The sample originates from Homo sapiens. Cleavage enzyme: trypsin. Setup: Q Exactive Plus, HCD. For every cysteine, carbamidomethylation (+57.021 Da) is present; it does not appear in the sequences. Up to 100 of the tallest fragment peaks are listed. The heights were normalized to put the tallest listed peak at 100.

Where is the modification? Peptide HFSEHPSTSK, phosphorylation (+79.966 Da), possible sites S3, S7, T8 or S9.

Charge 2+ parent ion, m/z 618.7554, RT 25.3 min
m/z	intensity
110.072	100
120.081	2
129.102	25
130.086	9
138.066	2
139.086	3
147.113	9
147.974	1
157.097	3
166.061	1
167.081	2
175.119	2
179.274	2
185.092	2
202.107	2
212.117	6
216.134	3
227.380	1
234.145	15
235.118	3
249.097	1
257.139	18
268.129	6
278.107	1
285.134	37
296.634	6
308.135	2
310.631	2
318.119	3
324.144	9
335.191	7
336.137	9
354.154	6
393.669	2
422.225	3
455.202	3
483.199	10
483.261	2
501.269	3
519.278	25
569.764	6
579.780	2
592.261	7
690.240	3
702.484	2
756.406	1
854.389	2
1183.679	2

S3 carries the modification: HFS(+79.97)EHPSTSK. S3, not S7, is consistent with y4 at 422.225 and y5 at 519.278. The evidence from y3 at 335.191, y4 at 422.225 and y5 at 519.278 fits S3 and not T8. Ion(s) y2 at 234.145, y3 at 335.191 and y5 at 519.278: match for S3, no match for S9.

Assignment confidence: 0.99
Fragment assignments:
147.11  y1
234.15  y2
335.19  y3
422.23  y4
519.28  y5
285.13  b2
129.10  y1-H2O
130.09  y1-NH3
216.13  y2-H2O
501.27  y5-H2O
354.15  b3-H3PO4
483.20  b4-H3PO4
310.63  b5-H3PO4^2
257.14  a2
569.76  parent-H3PO4^2
157.10  int. PS-CO
167.08  int. PS-H2O
185.09  int. PS
235.12  int. HP
110.07  immonium H
120.08  immonium F